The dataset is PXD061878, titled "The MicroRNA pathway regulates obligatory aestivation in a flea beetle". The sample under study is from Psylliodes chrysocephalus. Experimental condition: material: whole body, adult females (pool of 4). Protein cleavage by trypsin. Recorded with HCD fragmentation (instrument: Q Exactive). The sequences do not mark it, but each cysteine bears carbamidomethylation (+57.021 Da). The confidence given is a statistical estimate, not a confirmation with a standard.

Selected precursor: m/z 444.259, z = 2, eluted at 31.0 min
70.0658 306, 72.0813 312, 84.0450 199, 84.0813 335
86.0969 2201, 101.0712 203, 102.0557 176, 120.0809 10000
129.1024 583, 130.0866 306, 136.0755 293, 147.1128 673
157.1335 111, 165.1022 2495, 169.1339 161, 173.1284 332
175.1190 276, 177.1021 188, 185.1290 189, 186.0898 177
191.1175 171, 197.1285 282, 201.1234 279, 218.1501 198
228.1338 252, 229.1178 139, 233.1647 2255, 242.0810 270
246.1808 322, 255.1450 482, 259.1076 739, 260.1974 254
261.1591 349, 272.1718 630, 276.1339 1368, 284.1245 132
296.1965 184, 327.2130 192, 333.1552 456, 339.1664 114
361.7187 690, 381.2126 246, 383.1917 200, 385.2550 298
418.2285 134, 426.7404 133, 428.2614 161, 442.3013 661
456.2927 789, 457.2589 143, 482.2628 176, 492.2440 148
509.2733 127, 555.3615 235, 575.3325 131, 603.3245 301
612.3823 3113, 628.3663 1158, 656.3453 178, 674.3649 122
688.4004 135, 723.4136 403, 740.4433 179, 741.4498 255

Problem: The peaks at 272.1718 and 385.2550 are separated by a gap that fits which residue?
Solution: They sit 113.0832 apart, and that matches leucine or isoleucine (L/I) (residue mass 113.0841).

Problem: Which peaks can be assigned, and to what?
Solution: [(70.0658, "immonium P"), (72.0813, "immonium V"), (84.0450, "immonium Q-NH3"), (86.0969, "immonium L/I"), (101.0712, "immonium Q"), (120.0809, "immonium F"), (157.1335, "internal AL-CO"), (175.1190, "y1"), (185.1290, "internal AL"), (228.1338, "internal GVA"), (255.1450, "y2-NH3"), (259.1076, "b2-NH3"), (272.1718, "y2"), (276.1339, "b2"), (333.1552, "b3"), (385.2550, "y3"), (456.2927, "y4"), (555.3615, "y5"), (612.3823, "y6"), (723.4136, "y7-NH3"), (740.4433, "y7")]

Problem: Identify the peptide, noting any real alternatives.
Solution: FQGVALPR [0.99]